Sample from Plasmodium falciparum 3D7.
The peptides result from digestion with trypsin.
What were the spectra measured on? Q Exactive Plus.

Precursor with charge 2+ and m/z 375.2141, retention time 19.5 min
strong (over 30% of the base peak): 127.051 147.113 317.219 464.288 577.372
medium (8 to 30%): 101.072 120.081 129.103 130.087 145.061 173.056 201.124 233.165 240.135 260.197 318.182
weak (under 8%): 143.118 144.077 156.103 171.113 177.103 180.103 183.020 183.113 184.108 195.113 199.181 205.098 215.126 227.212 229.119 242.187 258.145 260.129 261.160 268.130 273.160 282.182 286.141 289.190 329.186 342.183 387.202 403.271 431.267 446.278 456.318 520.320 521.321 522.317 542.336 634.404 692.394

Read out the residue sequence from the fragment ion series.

With m/z 375.2141 and charge 2+, the precursor has a neutral mass of 748.414 Da.

For the y series, read from the C-terminus and start from water plus a proton (19.018):
y1 147.113: +128.095 = K
y2 260.197: +113.084 = L/I
y3 317.219: +57.022 = G
y4 464.288: +147.069 = F
y5 577.372: +113.084 = L/I
y6 692.394: +115.022 = D
Beyond the last y ion, up to the whole peptide (MH+): 57.03 = G

Here is the b series, read from the N-terminus and starting from a proton (1.007):
b2 173.056: +172.049 = tentatively D + G, order unknown
b3 286.141: +113.085 = L/I

Matched to GDIFGLK, 748.412 Da calc. Telling L from I takes more than these masses.

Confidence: 0.99
What each peak is: 120.081 [Imm-F]; 129.103 [y1-H2O]; 130.087 [y1-NH3]; 143.118 [internal-GL-CO]; 145.061 [a2]; 147.113 [y1]; 171.113 [internal-GL]; 173.056 [b2]; 177.103 [internal-FG-CO]; 201.124 [internal-DI-CO]; 205.098 [internal-FG]; 229.119 [internal-DI]; 233.165 [internal-IF-CO]; 242.187 [y2-H2O]; 258.145 [a3]; 260.197 [y2]; 261.160 [internal-IF]; 268.130 [b3-H2O]; 286.141 [b3]; 289.190 [y5 2+]; 317.219 [y3]; 318.182 [internal-IFG]; 431.267 [internal-IFGL]; 446.278 [y4-H2O]; 464.288 [y4]; 577.372 [y5]; 692.394 [y6]